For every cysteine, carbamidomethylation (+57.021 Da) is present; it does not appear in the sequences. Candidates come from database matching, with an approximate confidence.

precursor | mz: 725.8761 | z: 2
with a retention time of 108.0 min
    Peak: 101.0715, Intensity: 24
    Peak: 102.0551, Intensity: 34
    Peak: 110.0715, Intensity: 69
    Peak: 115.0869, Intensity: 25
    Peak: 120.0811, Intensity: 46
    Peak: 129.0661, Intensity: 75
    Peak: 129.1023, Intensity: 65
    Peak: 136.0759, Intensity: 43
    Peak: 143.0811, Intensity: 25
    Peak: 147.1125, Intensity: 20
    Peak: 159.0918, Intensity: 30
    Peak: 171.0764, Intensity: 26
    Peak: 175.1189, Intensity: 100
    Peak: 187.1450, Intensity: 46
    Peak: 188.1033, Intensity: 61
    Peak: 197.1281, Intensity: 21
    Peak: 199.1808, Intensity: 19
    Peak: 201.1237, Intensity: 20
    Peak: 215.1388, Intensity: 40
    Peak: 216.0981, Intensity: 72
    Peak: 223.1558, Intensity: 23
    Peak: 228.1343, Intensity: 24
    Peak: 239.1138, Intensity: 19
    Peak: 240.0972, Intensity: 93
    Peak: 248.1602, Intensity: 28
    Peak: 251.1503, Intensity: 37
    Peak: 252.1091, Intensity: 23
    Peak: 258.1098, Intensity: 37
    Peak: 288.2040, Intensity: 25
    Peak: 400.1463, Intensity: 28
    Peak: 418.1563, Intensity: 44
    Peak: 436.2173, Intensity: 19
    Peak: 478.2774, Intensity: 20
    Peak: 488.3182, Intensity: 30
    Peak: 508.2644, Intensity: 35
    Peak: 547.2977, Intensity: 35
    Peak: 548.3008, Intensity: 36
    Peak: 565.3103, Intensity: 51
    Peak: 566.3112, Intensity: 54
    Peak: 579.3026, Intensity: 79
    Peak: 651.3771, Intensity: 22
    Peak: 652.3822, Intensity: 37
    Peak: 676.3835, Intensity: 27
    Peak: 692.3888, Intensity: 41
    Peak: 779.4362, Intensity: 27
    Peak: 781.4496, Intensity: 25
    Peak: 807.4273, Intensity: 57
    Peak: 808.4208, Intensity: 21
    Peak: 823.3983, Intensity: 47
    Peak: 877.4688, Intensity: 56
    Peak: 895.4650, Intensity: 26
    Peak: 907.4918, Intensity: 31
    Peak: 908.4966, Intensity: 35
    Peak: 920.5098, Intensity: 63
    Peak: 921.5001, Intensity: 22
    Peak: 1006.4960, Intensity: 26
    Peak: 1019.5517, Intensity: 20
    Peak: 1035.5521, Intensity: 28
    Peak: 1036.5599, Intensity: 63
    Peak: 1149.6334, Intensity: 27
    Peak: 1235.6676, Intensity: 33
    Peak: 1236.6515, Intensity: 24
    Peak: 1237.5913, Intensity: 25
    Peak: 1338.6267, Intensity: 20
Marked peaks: {"147.1125": "y1 +K", "248.1602": "y2 +T", "676.3835": "y6", "807.4273": "y7 +M", "920.5098": "y8 +L", "216.0981": "b2 +NT", "418.1563": "b4 +SD", "129.1023": "y1-H2O", "400.1463": "b4-H2O", "188.1033": "a2"}
Peptide call: NTSDILMTDLVTK
Chance of being right: 99%
Formula: C61H107N15O23S | Theoretical neutral mass: 1449.7385 Da | Backbone bonds with an ion: 7 of 12 | Protein: Innexin (inx, A0A9D4I7S1) | Neutral mass: 1449.738 Da

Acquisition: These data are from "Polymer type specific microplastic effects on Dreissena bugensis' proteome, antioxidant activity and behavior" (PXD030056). The sample analysed here came from Dreissena rostriformis bugensis. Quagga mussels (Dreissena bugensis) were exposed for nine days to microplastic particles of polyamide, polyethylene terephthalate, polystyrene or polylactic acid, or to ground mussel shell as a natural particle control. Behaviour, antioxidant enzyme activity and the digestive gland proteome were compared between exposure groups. The sample: material: digestive gland. Digestion enzyme: trypsin. The measurements were made on Q Exactive HF-X.